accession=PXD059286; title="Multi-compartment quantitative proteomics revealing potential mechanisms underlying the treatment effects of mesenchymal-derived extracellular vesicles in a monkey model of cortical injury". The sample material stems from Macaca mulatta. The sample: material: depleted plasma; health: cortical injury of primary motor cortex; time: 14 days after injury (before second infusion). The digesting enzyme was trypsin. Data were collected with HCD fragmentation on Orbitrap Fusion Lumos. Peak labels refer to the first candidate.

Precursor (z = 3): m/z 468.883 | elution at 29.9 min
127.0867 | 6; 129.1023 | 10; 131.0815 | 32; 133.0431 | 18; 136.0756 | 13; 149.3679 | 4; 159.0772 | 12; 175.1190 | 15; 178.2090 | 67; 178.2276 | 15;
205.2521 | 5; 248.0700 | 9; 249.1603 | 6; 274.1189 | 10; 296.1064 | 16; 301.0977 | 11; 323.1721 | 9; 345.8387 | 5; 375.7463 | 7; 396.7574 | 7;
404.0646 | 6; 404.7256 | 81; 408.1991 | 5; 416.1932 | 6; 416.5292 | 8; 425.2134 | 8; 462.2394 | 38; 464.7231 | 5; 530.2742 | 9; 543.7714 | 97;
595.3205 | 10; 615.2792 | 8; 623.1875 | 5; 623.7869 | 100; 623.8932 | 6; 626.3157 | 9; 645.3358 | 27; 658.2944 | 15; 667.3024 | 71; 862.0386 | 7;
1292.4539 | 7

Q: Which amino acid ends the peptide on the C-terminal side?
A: Arginine, symbol R.

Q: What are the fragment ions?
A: 131.0815 -> a2 | 133.0431 -> imm(C(cam)) | 136.0756 -> imm(Y) | 159.0772 -> b2 | 175.1190 -> y1 | 248.0700 -> internal SC[Carbamidomethyl] | 301.0977 -> b3-H2O | 404.7256 -> y7 2+ | 416.1932 -> y10 3+ | 416.5292 -> y10 3+ isotope | 425.2134 -> y3 | 462.2394 -> y8 2+ | 543.7714 -> y9 2+ | 595.3205 -> y5 | 615.2792 -> y10-NH3 2+ | 623.7869 -> y10 2+ | 658.2944 -> y11-H2O 2+ | 667.3024 -> y11 2+

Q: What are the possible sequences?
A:
1) ASC[Carbamidomethyl]YDGRGLSYR (prob. 99%)